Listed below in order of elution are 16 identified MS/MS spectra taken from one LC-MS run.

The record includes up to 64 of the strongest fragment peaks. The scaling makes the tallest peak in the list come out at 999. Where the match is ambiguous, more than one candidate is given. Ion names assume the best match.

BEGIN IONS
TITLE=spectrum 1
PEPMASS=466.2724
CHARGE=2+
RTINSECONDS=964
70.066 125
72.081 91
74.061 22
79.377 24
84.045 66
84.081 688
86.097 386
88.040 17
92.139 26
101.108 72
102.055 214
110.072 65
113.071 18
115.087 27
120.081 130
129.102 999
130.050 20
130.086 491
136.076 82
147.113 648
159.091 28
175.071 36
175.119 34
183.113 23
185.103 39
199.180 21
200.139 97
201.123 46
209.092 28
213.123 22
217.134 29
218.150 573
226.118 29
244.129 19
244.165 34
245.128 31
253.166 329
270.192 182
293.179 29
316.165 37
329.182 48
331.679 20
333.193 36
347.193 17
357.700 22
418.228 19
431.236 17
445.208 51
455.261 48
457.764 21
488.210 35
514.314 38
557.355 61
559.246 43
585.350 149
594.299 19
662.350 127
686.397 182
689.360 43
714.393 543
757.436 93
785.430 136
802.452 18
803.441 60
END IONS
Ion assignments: 147.113 y1 | 218.150 y2 | 347.193 y3 | 418.228 y4 | 662.350 y6 | 331.679 y6++ | 270.192 b2 | 514.314 b4 | 585.350 b5 | 293.179 b5++ | 714.393 b6 | 357.700 b6++ | 785.430 b7 | 129.102 y1-H2O | 130.086 y1-NH3 | 200.139 y2-H2O | 201.123 y2-NH3 | 329.182 y3-H2O | 253.166 b2-NH3 | 557.355 a5 | 686.397 a6 | 757.436 a7 | 217.134 int. PF-CO | 245.128 int. PF | 316.165 int. PFA | 445.208 int. PFAE | 70.066 imm(P) | 84.045 imm(E-H2O) | 84.081 imm(K-NH3) | 86.097 imm(L/I) | 101.108 imm(K) | 102.055 imm(E) | 120.081 imm(F)
Candidate sequences:
  IRPFAEAK, 0.99
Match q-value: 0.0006
Protein's organism: Coprothermobacter proteolyticus

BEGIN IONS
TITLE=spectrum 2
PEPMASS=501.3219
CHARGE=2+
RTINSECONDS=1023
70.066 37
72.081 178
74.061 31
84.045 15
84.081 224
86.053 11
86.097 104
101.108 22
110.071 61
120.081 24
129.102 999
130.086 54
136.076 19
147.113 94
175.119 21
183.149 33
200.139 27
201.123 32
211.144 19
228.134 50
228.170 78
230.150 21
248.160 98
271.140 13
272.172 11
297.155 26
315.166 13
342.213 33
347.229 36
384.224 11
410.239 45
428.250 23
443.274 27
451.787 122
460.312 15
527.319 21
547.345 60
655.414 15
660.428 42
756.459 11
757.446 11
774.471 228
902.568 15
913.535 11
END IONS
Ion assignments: 147.113 y1 | 248.160 y2 | 347.229 y3 | 460.312 y4 | 547.345 y5 | 660.428 y6 | 774.471 y7 | 902.568 y8 | 451.787 y8++ | 228.170 b2 | 342.213 b3 | 655.414 b6 | 129.102 y1-H2O | 130.086 y1-NH3 | 230.150 y2-H2O | 756.459 y7-H2O | 757.446 y7-NH3 | 443.274 y8-NH3++ | 211.144 b2-NH3 | 200.139 int. NI-CO | 201.123 int. IS | 228.134 int. NI | 297.155 int. NIS-H2O | 315.166 int. NIS | 428.250 int. NISL | 72.081 imm(V) | 74.061 imm(T) | 84.081 imm(K-NH3) | 86.097 imm(L/I) | 101.108 imm(K)
Candidate sequences:
  VKNISLVTK, 0.99
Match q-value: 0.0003
Protein's organism: Acetivibrio thermocellus

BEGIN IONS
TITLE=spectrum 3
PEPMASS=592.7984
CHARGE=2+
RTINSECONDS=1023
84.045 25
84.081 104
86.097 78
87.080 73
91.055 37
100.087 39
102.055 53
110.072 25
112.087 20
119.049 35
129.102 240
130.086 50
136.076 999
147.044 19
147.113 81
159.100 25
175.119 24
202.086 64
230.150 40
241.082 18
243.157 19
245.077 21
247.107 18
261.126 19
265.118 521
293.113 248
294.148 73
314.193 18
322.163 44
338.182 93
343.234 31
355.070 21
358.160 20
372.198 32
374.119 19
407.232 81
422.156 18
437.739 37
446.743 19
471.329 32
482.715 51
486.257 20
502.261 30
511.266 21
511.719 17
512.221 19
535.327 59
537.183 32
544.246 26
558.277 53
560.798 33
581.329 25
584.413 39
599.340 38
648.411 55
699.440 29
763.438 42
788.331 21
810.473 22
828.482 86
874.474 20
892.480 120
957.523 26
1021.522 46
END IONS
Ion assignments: 147.113 y1 | 294.148 y2 | 407.232 y3 | 535.327 y4 | 648.411 y5 | 763.438 y6 | 892.480 y7 | 446.743 y7++ | 1021.522 y8 | 511.266 y8++ | 293.113 b2 | 422.156 b3 | 537.183 b4 | 129.102 y1-H2O | 130.086 y1-NH3 | 230.150 y2-CH4SO | 343.234 y3-CH4SO | 471.329 y4-CH4SO | 584.413 y5-CH4SO | 699.440 y6-CH4SO | 828.482 y7-CH4SO | 874.474 y7-H2O | 437.739 y7-H2O++ | 957.523 y8-CH4SO | 502.261 y8-H2O++ | 265.118 a2 | 560.798 p-CH4SO++ | 245.077 int. ED | 261.126 int. IM[+15.9949] | 358.160 int. EDI | 374.119 int. EED | 486.257 int. EDIK | 84.045 imm(E-H2O) | 84.081 imm(K-NH3) | 86.097 imm(L/I) | 102.055 imm(E) | 136.076 imm(Y)
Candidate sequences:
  YEEDIKIM[+15.9949]K, 0.99
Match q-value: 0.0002
Protein's organism: Acetivibrio thermocellus

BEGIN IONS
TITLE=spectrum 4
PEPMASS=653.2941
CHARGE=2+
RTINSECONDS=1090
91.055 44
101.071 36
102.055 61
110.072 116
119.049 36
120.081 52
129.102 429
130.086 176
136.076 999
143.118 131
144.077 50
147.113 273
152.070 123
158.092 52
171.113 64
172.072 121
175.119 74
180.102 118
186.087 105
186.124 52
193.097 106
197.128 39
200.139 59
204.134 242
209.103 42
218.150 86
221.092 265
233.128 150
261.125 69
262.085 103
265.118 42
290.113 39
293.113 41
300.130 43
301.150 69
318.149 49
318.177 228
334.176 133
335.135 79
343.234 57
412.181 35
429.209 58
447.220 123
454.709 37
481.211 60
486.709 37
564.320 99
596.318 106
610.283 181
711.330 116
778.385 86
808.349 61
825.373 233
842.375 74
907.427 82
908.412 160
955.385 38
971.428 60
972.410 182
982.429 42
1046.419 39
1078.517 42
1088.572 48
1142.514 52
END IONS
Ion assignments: 147.113 y1 | 204.134 y2 | 318.177 y3 | 447.220 y4 | 610.283 y5 | 711.330 y6 | 825.373 y7 | 972.410 y8 | 486.709 y8++ | 1142.514 y10 | 221.092 b2 | 334.176 b3 | 481.211 b4 | 129.102 y1-H2O | 130.086 y1-NH3 | 186.124 y2-H2O | 301.150 y3-NH3 | 429.209 y4-H2O | 808.349 y7-NH3 | 908.412 y8-CH4SO | 955.385 y8-NH3 | 454.709 y8-CH4SO++ | 1078.517 y10-CH4SO | 193.097 a2 | 143.118 int. GI-CO | 144.077 int. NG-CO | 171.113 int. GI | 172.072 int. NG | 261.125 int. IM[+15.9949] | 262.085 int. M[+15.9949]N | 265.118 int. TY | 293.113 int. YE | 318.149 int. GIM[+15.9949] | 102.055 imm(E) | 136.076 imm(Y)
Candidate sequences:
  YGIM[+15.9949]NTYENGK, 0.99
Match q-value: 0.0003
Protein's organism: Acetivibrio thermocellus

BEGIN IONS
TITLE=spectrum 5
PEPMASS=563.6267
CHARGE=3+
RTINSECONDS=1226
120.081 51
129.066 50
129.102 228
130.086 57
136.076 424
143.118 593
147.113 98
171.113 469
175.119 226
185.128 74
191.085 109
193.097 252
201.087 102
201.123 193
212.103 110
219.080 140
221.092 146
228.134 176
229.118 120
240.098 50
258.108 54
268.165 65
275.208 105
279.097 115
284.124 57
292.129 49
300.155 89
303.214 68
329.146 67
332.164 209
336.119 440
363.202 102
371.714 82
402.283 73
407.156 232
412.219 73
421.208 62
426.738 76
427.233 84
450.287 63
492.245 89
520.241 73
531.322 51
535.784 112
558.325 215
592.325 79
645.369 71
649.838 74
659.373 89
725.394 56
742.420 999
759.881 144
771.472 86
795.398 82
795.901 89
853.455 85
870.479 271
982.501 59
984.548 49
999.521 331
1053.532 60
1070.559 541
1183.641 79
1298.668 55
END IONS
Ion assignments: 175.119 y1 | 303.214 y2 | 402.283 y3 | 531.322 y4 | 645.369 y5 | 742.420 y6 | 371.714 y6++ | 870.479 y7 | 999.521 y8 | 1070.559 y9 | 535.784 y9++ | 1183.641 y10 | 592.325 y10++ | 1298.668 y11 | 649.838 y11++ | 759.881 y13++ | 795.398 y14++ | 171.113 b2 | 228.134 b3 | 725.394 y6-NH3 | 363.202 y6-NH3++ | 853.455 y7-NH3 | 426.738 y7-H2O++ | 427.233 y7-NH3++ | 982.501 y8-NH3 | 1053.532 y9-NH3 | 143.118 a2 | 129.066 int. AG | 185.128 int. IA | 193.097 int. GY-CO | 201.087 int. AE | 201.123 int. DI-CO | 212.103 int. PN | 221.092 int. GY | 229.118 int. DI | 240.098 int. EQ-H2O | 258.108 int. EQ | 279.097 int. YD | 292.129 int. AGY | 300.155 int. DIA | 329.146 int. AEQ | 336.119 int. GYD | 407.156 int. AGYD | 136.076 imm(Y) | 795.901 y14++ isotope
Candidate sequences:
  VAGYDIAEQPNEVKR, 0.99
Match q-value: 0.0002
Protein's organism: Acetivibrio thermocellus

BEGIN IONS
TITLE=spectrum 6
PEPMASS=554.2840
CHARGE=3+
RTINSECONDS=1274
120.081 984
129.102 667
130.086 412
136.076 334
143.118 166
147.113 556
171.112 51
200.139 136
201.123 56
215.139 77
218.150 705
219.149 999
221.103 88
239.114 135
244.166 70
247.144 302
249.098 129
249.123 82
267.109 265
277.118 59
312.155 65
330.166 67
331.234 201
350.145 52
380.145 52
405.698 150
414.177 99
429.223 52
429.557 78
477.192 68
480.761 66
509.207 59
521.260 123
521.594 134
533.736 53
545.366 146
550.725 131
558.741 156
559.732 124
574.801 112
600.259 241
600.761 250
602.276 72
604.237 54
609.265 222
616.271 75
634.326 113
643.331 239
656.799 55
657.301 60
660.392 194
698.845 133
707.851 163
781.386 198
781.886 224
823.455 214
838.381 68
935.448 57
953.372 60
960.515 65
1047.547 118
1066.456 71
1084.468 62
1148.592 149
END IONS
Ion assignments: 147.113 y1 | 218.150 y2 | 331.234 y3 | 545.366 y5 | 660.392 y6 | 823.455 y7 | 960.515 y8 | 480.761 y8++ | 1047.547 y9 | 1148.592 y10 | 574.801 y10++ | 643.331 y11++ | 429.223 y11+++ | 707.851 y12++ | 781.386 y13++ | 521.260 y13+++ | 247.144 b2 | 838.381 b7 | 558.741 b9++ | 609.265 b10++ | 129.102 y1-H2O | 130.086 y1-NH3 | 200.139 y2-H2O | 201.123 y2-NH3 | 634.326 y11-H2O++ | 698.845 y12-H2O++ | 600.259 b10-H2O++ | 656.799 b11-H2O++ | 219.149 a2 | 215.139 int. TL | 221.103 int. HT-H2O | 239.114 int. HT | 249.098 int. EH-H2O | 249.123 int. FE-CO | 267.109 int. EH | 277.118 int. FE | 312.155 int. DTL-H2O | 330.166 int. DTL | 380.145 int. YDT | 414.177 int. FEH | 120.081 imm(F) | 136.076 imm(Y) | 429.557 y11+++ isotope | 521.594 y13+++ isotope | 600.761 b10-H2O++ isotope | 657.301 b11-H2O++ isotope | 781.886 y13++ isotope
Candidate sequences:
  VFEHTSHYDTLIAK, 0.99
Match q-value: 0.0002
Protein's organism: Acetivibrio thermocellus

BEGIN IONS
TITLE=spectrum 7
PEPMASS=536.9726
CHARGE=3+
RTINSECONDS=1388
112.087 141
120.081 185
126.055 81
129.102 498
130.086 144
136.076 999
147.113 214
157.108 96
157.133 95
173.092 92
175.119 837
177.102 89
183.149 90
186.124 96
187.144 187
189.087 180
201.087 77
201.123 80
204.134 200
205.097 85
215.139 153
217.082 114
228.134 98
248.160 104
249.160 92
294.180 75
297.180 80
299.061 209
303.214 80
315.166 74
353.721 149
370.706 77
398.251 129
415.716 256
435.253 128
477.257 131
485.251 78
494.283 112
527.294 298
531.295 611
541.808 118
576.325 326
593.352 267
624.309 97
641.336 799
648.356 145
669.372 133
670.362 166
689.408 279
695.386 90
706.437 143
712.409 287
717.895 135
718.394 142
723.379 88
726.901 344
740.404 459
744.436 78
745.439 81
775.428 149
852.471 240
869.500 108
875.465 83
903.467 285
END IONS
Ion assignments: 175.119 y1 | 494.283 y3 | 593.352 y4 | 297.180 y4++ | 706.437 y5 | 353.721 y5++ | 869.500 y6 | 435.253 y6++ | 541.808 y8++ | 670.362 y11++ | 726.901 y12++ | 398.251 b4 | 527.294 b5 | 641.336 b6 | 740.404 b7 | 370.706 b7++ | 903.467 b8 | 717.895 b12++ | 157.108 y1-H2O | 477.257 y3-NH3 | 576.325 y4-NH3 | 689.408 y5-NH3 | 852.471 y6-NH3 | 718.394 y12-NH3++ | 624.309 b6-NH3 | 723.379 b7-NH3 | 712.409 a7 | 531.295 p-NH3+++ | 173.092 int. AE-CO | 201.087 int. AE | 112.087 imm(R-NH3) | 136.076 imm(Y)
Candidate sequences:
  RLGAENVYIVYRR, 0.99
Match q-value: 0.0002

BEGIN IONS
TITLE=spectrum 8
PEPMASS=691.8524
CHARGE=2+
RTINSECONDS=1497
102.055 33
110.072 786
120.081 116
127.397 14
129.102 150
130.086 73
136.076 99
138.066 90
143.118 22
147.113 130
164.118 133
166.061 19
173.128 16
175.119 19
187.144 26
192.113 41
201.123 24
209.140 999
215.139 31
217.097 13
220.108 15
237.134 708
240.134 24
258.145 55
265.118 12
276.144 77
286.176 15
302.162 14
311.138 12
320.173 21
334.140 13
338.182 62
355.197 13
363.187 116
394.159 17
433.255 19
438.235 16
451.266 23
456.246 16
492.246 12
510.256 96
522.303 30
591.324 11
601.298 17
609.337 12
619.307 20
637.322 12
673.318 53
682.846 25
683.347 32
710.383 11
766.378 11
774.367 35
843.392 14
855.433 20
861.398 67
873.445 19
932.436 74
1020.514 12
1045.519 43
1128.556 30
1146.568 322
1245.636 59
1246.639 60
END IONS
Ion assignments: 147.113 y1 | 363.187 y3 | 510.256 y4 | 673.318 y5 | 774.367 y6 | 861.398 y7 | 932.436 y8 | 1045.519 y9 | 1146.568 y10 | 1245.636 y11 | 237.134 b2 | 338.182 b3 | 451.266 b4 | 522.303 b5 | 609.337 b6 | 710.383 b7 | 873.445 b8 | 1020.514 b9 | 129.102 y1-H2O | 130.086 y1-NH3 | 258.145 y2-H2O | 492.246 y4-H2O | 843.392 y7-H2O | 1128.556 y10-H2O | 320.173 b3-H2O | 433.255 b4-H2O | 591.324 b6-H2O | 855.433 b8-H2O | 209.140 a2 | 682.846 p-H2O++ | 173.128 int. VT-CO | 187.144 int. TL-CO | 201.123 int. VT | 215.139 int. TL | 265.118 int. TY | 286.176 int. TLA | 311.138 int. YF | 102.055 imm(E) | 110.072 imm(H) | 120.081 imm(F) | 136.076 imm(Y) | 683.347 p-H2O++ isotope | 1246.639 y11 isotope
Candidate sequences:
  HVTLASTYFSEK, 0.99
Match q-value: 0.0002
Protein's organism: Coprothermobacter proteolyticus

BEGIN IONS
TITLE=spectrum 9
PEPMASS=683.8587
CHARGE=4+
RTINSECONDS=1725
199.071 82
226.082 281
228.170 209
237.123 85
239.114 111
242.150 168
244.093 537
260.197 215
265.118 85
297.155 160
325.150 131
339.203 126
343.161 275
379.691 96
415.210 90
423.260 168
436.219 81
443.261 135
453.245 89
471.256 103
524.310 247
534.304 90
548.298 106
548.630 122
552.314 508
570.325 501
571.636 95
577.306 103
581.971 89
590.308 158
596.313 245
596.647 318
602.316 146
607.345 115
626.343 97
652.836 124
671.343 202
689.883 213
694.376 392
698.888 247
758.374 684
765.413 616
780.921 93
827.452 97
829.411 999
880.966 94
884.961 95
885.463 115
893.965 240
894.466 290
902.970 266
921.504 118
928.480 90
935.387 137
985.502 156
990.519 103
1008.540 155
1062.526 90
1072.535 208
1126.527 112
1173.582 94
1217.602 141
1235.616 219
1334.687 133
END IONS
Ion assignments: 260.197 y2 | 423.260 y3 | 524.310 y4 | 671.343 y5 | 758.374 y6 | 379.691 y6++ | 829.411 y7 | 415.210 y7++ | 928.480 y8 | 985.502 y9 | 1072.535 y10 | 1173.582 y11 | 244.093 b2 | 343.161 b3 | 471.256 b4 | 570.325 b5 | 698.888 b12++ | 902.970 b16++ | 602.316 b16+++ | 607.345 y5-CH4SO | 694.376 y6-CH4SO | 765.413 y7-CH4SO | 921.504 y9-CH4SO | 1008.540 y10-CH4SO | 226.082 b2-H2O | 325.150 b3-H2O | 453.245 b4-H2O | 552.314 b5-H2O | 689.883 b12-H2O++ | 893.965 b16-H2O++ | 443.261 a4 | 228.170 int. VK | 237.123 int. YT-CO | 239.114 int. HT | 242.150 int. IQ | 265.118 int. YT | 339.203 int. PIQ | 894.466 b16-H2O++ isotope
Candidate sequences:
  ENVKVPIQLHTHYTSGVASM[+15.9949]TYLK, 0.99
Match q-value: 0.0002

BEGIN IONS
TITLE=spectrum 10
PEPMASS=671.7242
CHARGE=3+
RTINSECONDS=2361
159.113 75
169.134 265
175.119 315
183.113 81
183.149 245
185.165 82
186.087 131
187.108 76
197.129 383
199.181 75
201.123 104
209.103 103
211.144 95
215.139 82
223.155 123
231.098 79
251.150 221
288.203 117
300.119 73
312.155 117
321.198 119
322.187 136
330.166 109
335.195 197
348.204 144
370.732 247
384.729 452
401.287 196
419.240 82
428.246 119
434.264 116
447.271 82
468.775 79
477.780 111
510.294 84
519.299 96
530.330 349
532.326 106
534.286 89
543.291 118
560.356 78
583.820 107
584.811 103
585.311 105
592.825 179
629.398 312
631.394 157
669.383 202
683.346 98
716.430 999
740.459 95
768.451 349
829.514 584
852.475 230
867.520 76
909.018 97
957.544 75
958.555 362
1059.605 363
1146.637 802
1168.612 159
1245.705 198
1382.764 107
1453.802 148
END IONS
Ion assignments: 175.119 y1 | 288.203 y2 | 401.287 y3 | 530.330 y4 | 629.398 y5 | 716.430 y6 | 829.514 y7 | 958.555 y8 | 1059.605 y9 | 1146.637 y10 | 1245.705 y11 | 1382.764 y12 | 1453.802 y13 | 852.475 y15++ | 909.018 y16++ | 957.544 y17++ | 197.129 b2 | 447.271 b4 | 560.356 b5 | 631.394 b6 | 768.451 b7 | 384.729 b7++ | 867.520 b8 | 434.264 b8++ | 477.780 b9++ | 592.825 b11++ | 468.775 b9-H2O++ | 519.299 b10-H2O++ | 583.820 b11-H2O++ | 169.134 a2 | 740.459 a7 | 159.113 int. VS-CO | 183.113 int. LS-H2O | 183.149 int. PI-CO | 187.108 int. VS | 201.123 int. LS | 209.103 int. AH | 211.144 int. PI | 223.155 int. IH-CO | 231.098 int. TE | 251.150 int. IH | 312.155 int. ELS-H2O | 322.187 int. HIA | 330.166 int. ELS | 348.204 int. PIH | 532.326 int. PIHIA | 669.383 int. PIHIAH
Candidate sequences:
  VPIHIAHVSTELSVELIR, 0.99
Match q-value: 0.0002
Protein's organism: Acetivibrio thermocellus

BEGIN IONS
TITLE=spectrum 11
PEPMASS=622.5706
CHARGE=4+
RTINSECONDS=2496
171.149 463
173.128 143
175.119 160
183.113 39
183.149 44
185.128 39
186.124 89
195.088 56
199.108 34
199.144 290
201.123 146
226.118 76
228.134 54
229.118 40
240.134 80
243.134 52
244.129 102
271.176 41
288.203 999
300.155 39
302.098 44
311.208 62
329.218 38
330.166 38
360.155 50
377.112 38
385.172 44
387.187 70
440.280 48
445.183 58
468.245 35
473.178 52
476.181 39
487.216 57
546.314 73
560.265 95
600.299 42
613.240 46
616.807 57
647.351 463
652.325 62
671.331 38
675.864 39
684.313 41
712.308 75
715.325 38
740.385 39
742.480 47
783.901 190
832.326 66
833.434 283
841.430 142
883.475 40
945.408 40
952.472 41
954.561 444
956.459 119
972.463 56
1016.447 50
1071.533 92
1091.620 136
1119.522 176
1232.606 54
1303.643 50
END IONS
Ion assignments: 175.119 y1 | 288.203 y2 | 647.351 y5 | 841.430 y7 | 956.459 y8 | 1119.522 y9 | 560.265 y9++ | 1232.606 y10 | 616.807 y10++ | 1303.643 y11 | 652.325 y11++ | 244.129 b3 | 1071.533 b11 | 271.176 y2-NH3 | 226.118 b3-H2O | 468.245 b5-H2O | 675.864 b14-H2O++ | 173.128 int. SI-CO | 183.113 int. SI-H2O | 185.128 int. IA | 186.124 int. GK | 195.088 int. GH | 201.123 int. SI | 229.118 int. EV | 243.134 int. IE | 300.155 int. ADI | 302.098 int. DAD | 330.166 int. SIE | 360.155 int. PFD | 387.187 int. GSIE | 473.178 int. YDGH
Candidate sequences:
  VGSIEVGKDADIAIYDGHPFDIR, 0.90
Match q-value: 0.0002
Protein's organism: Acetivibrio thermocellus

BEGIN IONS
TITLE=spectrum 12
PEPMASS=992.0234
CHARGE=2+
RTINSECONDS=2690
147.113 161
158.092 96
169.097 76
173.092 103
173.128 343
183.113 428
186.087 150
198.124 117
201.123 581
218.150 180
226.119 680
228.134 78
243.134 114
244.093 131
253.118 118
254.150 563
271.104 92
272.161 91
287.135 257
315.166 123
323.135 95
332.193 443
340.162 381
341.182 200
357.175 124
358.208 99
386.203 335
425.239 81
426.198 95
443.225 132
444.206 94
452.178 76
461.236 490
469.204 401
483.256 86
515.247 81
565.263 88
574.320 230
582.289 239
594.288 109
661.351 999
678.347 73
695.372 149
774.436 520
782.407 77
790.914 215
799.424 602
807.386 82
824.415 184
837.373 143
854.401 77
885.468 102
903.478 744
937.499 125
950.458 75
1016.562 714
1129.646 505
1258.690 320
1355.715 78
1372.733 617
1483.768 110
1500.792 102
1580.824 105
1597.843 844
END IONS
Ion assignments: 147.113 y1 | 218.150 y2 | 332.193 y3 | 461.236 y4 | 574.320 y5 | 661.351 y6 | 774.436 y7 | 903.478 y8 | 1016.562 y9 | 1129.646 y10 | 1258.690 y11 | 1372.733 y12 | 1500.792 y13 | 1597.843 y14 | 799.424 y14++ | 201.123 b2 | 272.161 b3 | 386.203 b4 | 483.256 b5 | 854.401 b8 | 315.166 y3-NH3 | 443.225 y4-H2O | 444.206 y4-NH3 | 885.468 y8-H2O | 1355.715 y12-NH3 | 1483.768 y13-NH3 | 1580.824 y14-NH3 | 790.914 y14-NH3++ | 183.113 b2-H2O | 254.150 b3-H2O | 594.288 b6-NH3 | 837.373 b8-NH3 | 950.458 b9-NH3 | 173.128 a2 | 358.208 a4 | 158.092 int. AN-CO | 173.092 int. TA | 186.087 int. AN | 198.124 int. PQ-CO | 226.119 int. PQ | 243.134 int. EL | 244.093 int. NE | 287.135 int. TAN | 340.162 int. NPQ | 357.175 int. NEL | 469.204 int. PQNE | 582.289 int. PQNEL | 695.372 int. PQNELL
Candidate sequences:
  VTANPQNELLEISIENAK, 0.99
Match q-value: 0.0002
Protein's organism: Acetivibrio thermocellus

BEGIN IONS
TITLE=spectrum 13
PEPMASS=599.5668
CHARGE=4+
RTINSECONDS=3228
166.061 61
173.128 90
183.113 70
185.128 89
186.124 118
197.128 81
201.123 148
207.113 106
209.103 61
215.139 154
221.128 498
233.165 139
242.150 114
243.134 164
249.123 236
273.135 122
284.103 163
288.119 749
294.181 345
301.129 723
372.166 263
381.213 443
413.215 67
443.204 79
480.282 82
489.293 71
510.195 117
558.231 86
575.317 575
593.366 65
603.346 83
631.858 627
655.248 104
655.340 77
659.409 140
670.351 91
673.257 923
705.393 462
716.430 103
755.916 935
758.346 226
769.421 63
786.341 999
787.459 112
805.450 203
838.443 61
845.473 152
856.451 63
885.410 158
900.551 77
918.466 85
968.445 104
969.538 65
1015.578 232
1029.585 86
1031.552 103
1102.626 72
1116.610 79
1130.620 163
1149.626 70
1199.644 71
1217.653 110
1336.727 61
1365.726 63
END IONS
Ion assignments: 294.181 y2 | 381.213 y3 | 480.282 y4 | 593.366 y5 | 489.293 y8++ | 1149.626 y10 | 575.317 y10++ | 631.858 y11++ | 705.393 y12++ | 755.916 y13++ | 805.450 y14++ | 301.129 b2 | 372.166 b3 | 443.204 b4 | 558.231 b5 | 673.257 b6 | 786.341 b7 | 885.410 b8 | 655.248 b6-H2O | 968.445 b9-H2O | 273.135 a2 | 758.346 a7 | 173.128 int. VT-CO | 183.113 int. VT-H2O | 201.123 int. VT | 209.103 int. HA | 215.139 int. EL-CO | 221.128 int. TF-CO | 243.134 int. EL | 249.123 int. TF
Candidate sequences:
  YHAADDIVTFIGDRVELVSFK, 0.99
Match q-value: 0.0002
Protein's organism: Acetivibrio thermocellus

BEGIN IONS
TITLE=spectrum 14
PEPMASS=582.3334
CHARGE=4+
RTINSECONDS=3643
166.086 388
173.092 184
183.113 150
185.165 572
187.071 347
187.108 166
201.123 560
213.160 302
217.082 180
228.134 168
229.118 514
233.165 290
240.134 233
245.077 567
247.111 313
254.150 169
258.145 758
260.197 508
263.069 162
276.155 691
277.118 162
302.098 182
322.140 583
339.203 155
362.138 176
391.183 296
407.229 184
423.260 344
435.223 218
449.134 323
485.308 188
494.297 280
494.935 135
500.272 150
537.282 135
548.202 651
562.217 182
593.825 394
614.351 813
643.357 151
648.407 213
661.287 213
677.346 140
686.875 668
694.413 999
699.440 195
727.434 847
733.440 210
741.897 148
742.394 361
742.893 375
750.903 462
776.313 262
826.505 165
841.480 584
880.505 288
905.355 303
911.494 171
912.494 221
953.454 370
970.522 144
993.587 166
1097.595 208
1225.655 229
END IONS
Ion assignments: 276.155 y2 | 391.183 y3 | 537.282 y9++ | 593.825 y10++ | 643.357 y11++ | 686.875 y12++ | 750.903 y13++ | 485.308 b5 | 614.351 b6 | 727.434 b7 | 826.505 b8 | 258.145 y2-H2O | 741.897 y13-H2O++ | 742.394 y13-NH3++ | 912.494 y16-H2O++ | 699.440 a7 | 742.893 y13-NH3++ isotope
Candidate sequences:
  KVSAVELVQSVLDRINAIDEK, 0.99
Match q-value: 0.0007
Protein's organism: Acetivibrio thermocellus

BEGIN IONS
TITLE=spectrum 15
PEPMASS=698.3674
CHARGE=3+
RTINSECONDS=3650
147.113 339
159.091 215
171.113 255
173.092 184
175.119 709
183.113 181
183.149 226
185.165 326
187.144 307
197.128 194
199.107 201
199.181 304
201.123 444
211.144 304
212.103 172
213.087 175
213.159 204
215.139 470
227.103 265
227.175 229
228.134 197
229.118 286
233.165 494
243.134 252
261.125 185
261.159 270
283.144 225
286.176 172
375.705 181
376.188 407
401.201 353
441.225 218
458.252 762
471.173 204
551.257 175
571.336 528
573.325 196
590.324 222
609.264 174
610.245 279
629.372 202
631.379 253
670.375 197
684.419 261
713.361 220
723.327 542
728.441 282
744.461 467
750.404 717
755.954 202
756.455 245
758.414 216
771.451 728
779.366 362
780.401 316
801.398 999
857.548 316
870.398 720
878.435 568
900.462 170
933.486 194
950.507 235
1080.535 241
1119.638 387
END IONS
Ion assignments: 147.113 y1 | 801.398 y7 | 401.201 y7++ | 900.462 y8 | 610.245 b5 | 723.327 b6 | 870.398 b7 | 1080.535 b9 | 201.123 y2-NH3
Candidate sequences:
  DHEEVLFPLLVPEDELAK, 0.90
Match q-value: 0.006
Protein's organism: Methanothermobacter thermautotrophicus

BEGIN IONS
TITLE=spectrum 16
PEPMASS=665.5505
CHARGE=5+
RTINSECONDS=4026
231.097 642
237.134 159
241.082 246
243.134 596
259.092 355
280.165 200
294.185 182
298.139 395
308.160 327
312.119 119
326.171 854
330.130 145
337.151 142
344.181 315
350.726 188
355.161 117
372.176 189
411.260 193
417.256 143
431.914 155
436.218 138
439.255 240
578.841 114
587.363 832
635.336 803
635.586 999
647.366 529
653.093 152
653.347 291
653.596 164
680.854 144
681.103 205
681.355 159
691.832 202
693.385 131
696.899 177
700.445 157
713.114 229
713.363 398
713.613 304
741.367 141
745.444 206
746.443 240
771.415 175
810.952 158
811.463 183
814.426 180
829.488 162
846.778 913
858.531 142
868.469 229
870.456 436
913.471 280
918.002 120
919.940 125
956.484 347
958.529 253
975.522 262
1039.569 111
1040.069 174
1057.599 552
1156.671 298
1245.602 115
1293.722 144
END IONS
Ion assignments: 417.256 y3 | 587.363 y5 | 294.185 y5++ | 700.445 y6 | 350.726 y6++ | 829.488 y7 | 958.529 y8 | 1057.599 y9 | 1156.671 y10 | 578.841 y10++ | 1293.722 y11 | 647.366 y11++ | 431.914 y11+++ | 696.899 y12++ | 810.952 y14++ | 868.469 y15++ | 918.002 y16++ | 975.522 y17++ | 1039.569 y18++ | 693.385 y18+++ | 771.415 y20+++ | 814.426 y21+++ | 846.778 y22+++ | 870.456 y23+++ | 913.471 y24+++ | 956.484 y25+++ | 231.097 b2 | 344.181 b3 | 326.171 b3-H2O | 439.255 b4-H2O | 237.134 int. VH | 241.082 int. EE-H2O | 243.134 int. LE | 259.092 int. EE | 298.139 int. EAP | 312.119 int. EEA-H2O | 330.130 int. EEA | 372.176 int. LEE | 1040.069 y18++ isotope
Candidate sequences:
  ETLLEEAPEAYKDVDEVVHVVEELGLNRK, 0.99
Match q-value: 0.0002
Protein's organism: Coprothermobacter proteolyticus

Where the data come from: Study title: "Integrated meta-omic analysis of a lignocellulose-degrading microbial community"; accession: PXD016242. The protease here was trypsin. Spectra from Q Exactive, fragmentation method HCD.